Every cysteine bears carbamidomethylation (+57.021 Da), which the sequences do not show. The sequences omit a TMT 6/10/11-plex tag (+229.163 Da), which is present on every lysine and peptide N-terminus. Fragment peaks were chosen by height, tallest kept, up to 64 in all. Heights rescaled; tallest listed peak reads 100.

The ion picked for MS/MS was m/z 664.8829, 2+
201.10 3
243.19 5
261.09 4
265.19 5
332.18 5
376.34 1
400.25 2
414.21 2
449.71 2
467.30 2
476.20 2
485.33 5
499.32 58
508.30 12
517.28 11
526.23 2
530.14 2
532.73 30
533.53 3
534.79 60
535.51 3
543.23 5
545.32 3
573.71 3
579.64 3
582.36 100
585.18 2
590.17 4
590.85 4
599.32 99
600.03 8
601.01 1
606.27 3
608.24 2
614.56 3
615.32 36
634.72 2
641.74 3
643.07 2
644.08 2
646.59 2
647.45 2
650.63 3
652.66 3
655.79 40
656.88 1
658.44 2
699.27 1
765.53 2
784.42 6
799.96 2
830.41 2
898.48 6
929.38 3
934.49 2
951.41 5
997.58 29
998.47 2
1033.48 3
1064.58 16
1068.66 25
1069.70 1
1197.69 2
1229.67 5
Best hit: GIVGVENVAEL
Match probability: 0.99
Could also be: none
Chemical formula: C56[13C]4H102N13[15N]O19
Share of listed intensity explained: 29%
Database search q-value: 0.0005
Organism: Rattus norvegicus
Observed mass: 1327.751 Da
Termini: one end was not made by the enzyme
Annotation: y2-H2O 243.19; y2 261.09; y3 332.18; b2 400.25; y4-NH3 414.21; b3 499.32; y5 545.32; parent-H2O²⁺ 655.79; b6 784.42; b7 898.48; y9 929.38; b8 997.58; b8 iso1 998.47; b9 1068.66; b9 iso1 1069.70; b10 1197.69

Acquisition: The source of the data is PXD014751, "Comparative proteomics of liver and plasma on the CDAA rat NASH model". Origin (species): Rattus norvegicus. Proteins were digested with trypsin. The mass spectrometer used was Orbitrap Fusion Lumos, with CID as the fragmentation method. Fragment m/z values are accurate only to about 0.5.